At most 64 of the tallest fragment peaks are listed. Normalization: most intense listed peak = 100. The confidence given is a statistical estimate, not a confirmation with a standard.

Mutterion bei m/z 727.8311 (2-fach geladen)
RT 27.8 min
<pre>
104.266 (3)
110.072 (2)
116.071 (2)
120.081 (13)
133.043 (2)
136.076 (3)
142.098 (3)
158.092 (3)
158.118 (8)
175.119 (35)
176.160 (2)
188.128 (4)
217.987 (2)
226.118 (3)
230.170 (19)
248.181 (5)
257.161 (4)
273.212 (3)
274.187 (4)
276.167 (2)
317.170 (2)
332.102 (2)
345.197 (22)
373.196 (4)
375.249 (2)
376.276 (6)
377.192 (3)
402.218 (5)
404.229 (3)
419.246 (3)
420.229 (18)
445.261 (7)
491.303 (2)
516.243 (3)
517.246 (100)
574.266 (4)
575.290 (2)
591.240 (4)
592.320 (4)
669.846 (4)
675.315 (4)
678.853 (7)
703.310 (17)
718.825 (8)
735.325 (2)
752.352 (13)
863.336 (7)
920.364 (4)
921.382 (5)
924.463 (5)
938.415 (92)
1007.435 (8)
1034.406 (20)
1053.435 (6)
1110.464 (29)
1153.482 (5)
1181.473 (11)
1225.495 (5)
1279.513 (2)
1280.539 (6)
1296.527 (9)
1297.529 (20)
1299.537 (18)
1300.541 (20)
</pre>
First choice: (tmt)-DGN(deam)GEC(cam)GNFVR (almost certain, 99%)
Calculated mass: 1453.6459 Da
Mass error: +1.2 ppm
Intensity explained: 70%
Bonds covered: 10 of 10
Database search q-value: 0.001
Source protein: Semaphorin-3F (Sema3f, O88632)
Peak labels: 517.246 b(3); 938.415 y(8); 175.119 y(1); 1110.464 y(10); 345.197 b(1); 1034.406 b(8); 230.170 tag ion; 703.310 b(5); 752.352 y(6); 120.081 Imm-F; 1181.473 b(9); 718.825 precursor-H2O++; 863.336 b(6); 1280.539 b(10); 1053.435 y(9); 402.218 b(2); 1153.482 a(9); 921.382 y(8)-NH3; 675.315 a(5); 920.364 b(7); 574.266 b(4); 592.320 y(5); 274.187 y(2); 257.161 y(2)-NH3; 158.092 y(1)-NH3; 404.229 y(3)-NH3; 735.325 y(6)-NH3; 332.102 internal C(cam)GN; 133.043 Imm-C(cam); 575.290 y(5)-NH3

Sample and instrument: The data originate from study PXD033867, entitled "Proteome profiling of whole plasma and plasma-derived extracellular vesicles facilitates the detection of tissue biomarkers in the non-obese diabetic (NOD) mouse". In terms of species, the sample is from Mus musculus. Plasma depleted of albumin, transferrin and IgG, TMT 10-plex labelled, peptides fractionated by HiRIEF (IPG 3-10), then LC-MS/MS on Q Exactive HF. Recorded for this sample: strain: NOD; fraction: HiRIEF fraction 02. Protease for the digest: trypsin. Note that the data were acquired on Q Exactive HF with HCD fragmentation.